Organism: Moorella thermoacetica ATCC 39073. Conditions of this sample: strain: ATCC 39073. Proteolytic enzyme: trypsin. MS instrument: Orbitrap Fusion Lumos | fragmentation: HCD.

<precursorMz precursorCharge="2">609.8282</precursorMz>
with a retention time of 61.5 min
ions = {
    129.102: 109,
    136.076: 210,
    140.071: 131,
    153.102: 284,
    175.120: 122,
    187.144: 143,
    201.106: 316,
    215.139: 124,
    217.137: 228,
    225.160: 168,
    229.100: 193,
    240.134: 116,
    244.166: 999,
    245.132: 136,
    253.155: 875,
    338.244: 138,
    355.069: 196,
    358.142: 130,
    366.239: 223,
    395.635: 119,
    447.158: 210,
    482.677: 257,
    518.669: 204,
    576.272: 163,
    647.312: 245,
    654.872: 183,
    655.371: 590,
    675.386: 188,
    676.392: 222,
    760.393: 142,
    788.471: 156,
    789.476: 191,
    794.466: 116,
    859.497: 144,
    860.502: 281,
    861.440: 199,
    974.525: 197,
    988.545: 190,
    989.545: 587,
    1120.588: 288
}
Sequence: MILTLAGTADGR
Match confidence: 90%
Modified residues: none | Elemental formula: C51H91N15O17S | Precursor mass error: -1.6 ppm | Explained intensity: 15% | Cleavages seen: 6 of 11 | Order taken from the database: M1-I2, G7-G11
What each peak is: y1 175.120 | a2 217.137 | b2 245.132 | y6 576.272 | y7 647.312 | y8 760.393 | y9 861.440 | y10 974.525